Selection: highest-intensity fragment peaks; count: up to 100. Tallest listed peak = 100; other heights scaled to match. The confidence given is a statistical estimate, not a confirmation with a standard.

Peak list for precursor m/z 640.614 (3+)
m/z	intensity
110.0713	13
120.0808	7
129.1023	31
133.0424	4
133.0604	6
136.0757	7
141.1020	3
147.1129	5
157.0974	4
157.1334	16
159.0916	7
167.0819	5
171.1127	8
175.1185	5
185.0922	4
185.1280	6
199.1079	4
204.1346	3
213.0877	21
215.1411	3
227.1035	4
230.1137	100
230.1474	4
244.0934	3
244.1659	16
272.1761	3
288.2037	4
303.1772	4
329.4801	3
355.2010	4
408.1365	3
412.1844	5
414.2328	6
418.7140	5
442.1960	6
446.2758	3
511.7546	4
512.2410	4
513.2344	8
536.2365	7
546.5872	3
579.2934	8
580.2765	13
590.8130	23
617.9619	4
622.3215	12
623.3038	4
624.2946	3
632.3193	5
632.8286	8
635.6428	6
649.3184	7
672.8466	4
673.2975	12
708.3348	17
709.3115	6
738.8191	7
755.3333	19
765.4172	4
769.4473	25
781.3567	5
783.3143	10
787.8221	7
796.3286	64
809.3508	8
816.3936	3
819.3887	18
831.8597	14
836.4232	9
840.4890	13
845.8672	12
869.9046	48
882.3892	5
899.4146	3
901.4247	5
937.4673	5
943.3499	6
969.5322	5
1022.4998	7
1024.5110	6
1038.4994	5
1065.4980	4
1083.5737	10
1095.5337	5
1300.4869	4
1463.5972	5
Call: KYEDIC(+57.02)PSTHNMDVPN [0.99]
Elemental formula: C80H122N22O29S2 | Calculated monoisotopic mass: 1918.8189 Da | Share of listed intensity explained: 34% | Bonds covered: 8 of 15 | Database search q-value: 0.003 | Residues whose order the peaks leave open: K1-D4, P7-N11
Peaks accounted for: {"110.0713": "immonium H", "133.0424": "immonium C(cam)", "133.0604": "y1", "136.0757": "immonium Y", "213.0877": "y2-NH3", "230.1137": "y2", "536.2365": "b4", "649.3184": "b5", "673.2975": "b11^2+", "738.8191": "b12^2+", "781.3567": "a6", "787.8221": "b13-NH3^2+", "796.3286": "b13^2+", "809.3508": "b6", "845.8672": "b14^2+"}

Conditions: Sample source (organism): Mus musculus. Sample details: material: primary myoblasts; genotype: floxed control (Tnf flox); time: 2 days differentiation; extract: nuclear protein fraction. Proteolysis: trypsin. Acquisition: HCD on Orbitrap Exploris 480.